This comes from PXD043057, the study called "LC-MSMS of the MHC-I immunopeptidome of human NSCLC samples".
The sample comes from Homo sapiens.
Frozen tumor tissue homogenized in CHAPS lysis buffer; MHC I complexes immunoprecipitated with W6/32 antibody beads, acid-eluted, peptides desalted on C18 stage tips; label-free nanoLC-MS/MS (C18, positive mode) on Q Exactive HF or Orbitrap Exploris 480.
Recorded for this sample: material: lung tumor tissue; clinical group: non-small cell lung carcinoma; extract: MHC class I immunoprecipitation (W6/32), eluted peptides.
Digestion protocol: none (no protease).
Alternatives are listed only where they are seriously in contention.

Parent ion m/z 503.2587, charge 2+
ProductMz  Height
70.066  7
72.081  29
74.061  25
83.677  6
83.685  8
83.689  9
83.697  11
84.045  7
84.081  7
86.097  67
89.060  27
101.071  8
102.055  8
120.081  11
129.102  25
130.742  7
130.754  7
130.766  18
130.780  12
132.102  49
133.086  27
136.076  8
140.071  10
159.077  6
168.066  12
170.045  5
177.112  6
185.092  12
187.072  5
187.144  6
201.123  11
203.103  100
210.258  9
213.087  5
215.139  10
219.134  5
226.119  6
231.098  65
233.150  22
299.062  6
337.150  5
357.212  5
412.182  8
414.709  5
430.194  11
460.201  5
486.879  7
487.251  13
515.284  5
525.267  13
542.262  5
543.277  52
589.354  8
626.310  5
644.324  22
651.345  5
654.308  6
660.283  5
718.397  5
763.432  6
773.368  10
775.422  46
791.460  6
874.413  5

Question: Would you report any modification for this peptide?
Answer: No, nothing to report.

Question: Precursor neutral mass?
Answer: Mass (neutral) 1004.503 Da, computed as (m/z − 1.00728) × 2.

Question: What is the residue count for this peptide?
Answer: Residue count: 9.

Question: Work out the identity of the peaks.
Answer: 132.102 -> y1 | 233.150 -> y2 | 589.354 -> y5 | 718.397 -> y6 | 775.422 -> y7 | 231.098 -> b2 | 660.283 -> b6 | 773.368 -> b7 | 874.413 -> b8 | 215.139 -> y2-H2O | 213.087 -> b2-H2O | 74.061 -> a1 | 203.103 -> a2 | 159.077 -> EG-CO internal | 187.072 -> EG internal | 357.212 -> DKI internal | 430.194 -> GEDK internal | 84.045 -> imm. E-H2O | 84.081 -> imm. K-NH3 | 86.097 -> imm. L/I | 102.055 -> imm. E

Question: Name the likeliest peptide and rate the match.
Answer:
* TEGEDKITL | secure

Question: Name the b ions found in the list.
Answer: b2, b6, b7 and b8.

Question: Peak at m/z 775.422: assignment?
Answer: m/z 775.422 represents y7, namely the last 7 residues (GEDKITL), charge 1+.

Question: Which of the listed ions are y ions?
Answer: y1, y2, y5, y6 and y7.